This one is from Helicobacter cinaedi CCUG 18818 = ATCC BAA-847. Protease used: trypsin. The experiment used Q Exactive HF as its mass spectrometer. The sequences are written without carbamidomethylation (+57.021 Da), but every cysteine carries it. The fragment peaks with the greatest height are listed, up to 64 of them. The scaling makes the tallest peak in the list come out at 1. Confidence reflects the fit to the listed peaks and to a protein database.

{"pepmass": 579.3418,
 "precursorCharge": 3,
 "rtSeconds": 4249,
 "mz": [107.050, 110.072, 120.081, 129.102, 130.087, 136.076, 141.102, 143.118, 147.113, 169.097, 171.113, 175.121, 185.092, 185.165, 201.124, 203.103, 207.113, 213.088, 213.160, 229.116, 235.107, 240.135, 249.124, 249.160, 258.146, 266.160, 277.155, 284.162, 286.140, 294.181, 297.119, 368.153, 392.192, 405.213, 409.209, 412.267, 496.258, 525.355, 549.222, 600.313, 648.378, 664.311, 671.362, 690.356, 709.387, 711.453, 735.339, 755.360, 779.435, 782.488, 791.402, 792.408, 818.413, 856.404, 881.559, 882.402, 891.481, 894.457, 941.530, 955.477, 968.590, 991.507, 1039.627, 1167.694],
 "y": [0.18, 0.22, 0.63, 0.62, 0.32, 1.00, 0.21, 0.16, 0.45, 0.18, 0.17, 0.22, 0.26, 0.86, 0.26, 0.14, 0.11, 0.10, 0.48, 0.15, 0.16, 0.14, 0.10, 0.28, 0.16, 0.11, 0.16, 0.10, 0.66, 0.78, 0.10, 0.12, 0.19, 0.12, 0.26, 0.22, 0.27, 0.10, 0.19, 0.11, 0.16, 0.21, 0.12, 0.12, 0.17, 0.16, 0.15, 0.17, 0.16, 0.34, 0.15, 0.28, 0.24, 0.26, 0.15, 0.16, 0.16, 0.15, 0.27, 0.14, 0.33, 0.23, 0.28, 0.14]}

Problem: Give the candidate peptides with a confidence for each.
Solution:
1) LVVEGAGAASVASVLHKK [99%]

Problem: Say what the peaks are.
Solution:
| m/z | ion |
|---|---|
| 147.113 | y1 +K |
| 412.267 | y3 +HK |
| 525.355 | y4 +L |
| 711.453 | y6 +SV |
| 782.488 | y7 +A |
| 881.559 | y8 +V |
| 968.590 | y9 +S |
| 1039.627 | y10 +A |
| 1167.694 | y12 +GA |
| 648.378 | y14^2 +GA |
| 213.160 | b2 +LV |
| 129.102 | y1-H2O |
| 130.087 | y1-NH3 |
| 185.165 | a2 |
| 240.135 | int. ASV-H2O |
| 258.146 | int. ASV |
| 286.140 | int. VEG |
| 110.072 | H immonium |

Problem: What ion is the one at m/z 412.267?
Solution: For m/z 412.267, the assignment is y3: the last 3 residues (HKK), charge 1+.

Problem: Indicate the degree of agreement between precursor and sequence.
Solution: Compared with the calculated m/z (579.3403), the error amounts to +2.5 ppm.